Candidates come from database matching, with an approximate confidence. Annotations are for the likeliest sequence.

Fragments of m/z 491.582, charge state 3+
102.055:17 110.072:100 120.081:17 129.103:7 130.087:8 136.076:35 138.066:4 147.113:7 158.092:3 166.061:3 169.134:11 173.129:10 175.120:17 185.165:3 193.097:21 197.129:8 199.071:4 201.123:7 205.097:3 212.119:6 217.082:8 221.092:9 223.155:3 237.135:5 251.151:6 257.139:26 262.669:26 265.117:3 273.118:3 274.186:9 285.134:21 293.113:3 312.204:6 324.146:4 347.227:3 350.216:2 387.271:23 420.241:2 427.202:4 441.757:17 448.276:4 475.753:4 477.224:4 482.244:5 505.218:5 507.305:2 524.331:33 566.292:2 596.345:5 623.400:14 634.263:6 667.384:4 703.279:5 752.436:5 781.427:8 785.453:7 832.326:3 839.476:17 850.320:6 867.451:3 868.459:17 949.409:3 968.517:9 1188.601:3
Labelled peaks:
* 175.120 = y1
* 274.186 = y2
* 387.271 = y3
* 524.331 = y4
* 262.669 = y4++
* 623.400 = y5
* 312.204 = y5++
* 752.436 = y6
* 839.476 = y7
* 420.241 = y7++
* 968.517 = y8
* 566.292 = y9++
* 1188.601 = y10
* 285.134 = b2
* 505.218 = b4
* 634.263 = b5
* 949.409 = b8
* 158.092 = y1-NH3
* 507.305 = y4-NH3
* 475.753 = y8-H2O++
* 324.146 = b3-H2O
* 703.279 = b6-H2O
* 832.326 = b7-H2O
* 257.139 = a2
* 477.224 = a4
* 193.097 = int. GY-CO
* 199.071 = int. ES-H2O
* 205.097 = int. FG
* 217.082 = int. ES
* 221.092 = int. GY
* 223.155 = int. HL-CO
* 237.135 = int. VH
* 251.151 = int. HL
* 265.117 = int. YE-CO
* 293.113 = int. YE
* 102.055 = imm E
* 110.072 = imm H
* 120.081 = imm F
* 136.076 = imm Y
Sequence: HFGYESEVHLVR
Match confidence: secure
Modified residues: none
Formula: C67H97N19O19
Theoretical neutral mass: 1471.7208 Da
Protein: Lipase (lipl-7, O17766)
Protein positions: 35-46
Taxon: Caenorhabditis elegans
Precursor neutral mass: 1471.724 Da
Order taken from the database: H1-F2

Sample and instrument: The study covers Caenorhabditis elegans and Homo sapiens. Digested with trypsin. Data were collected with HCD fragmentation on Q Exactive HF.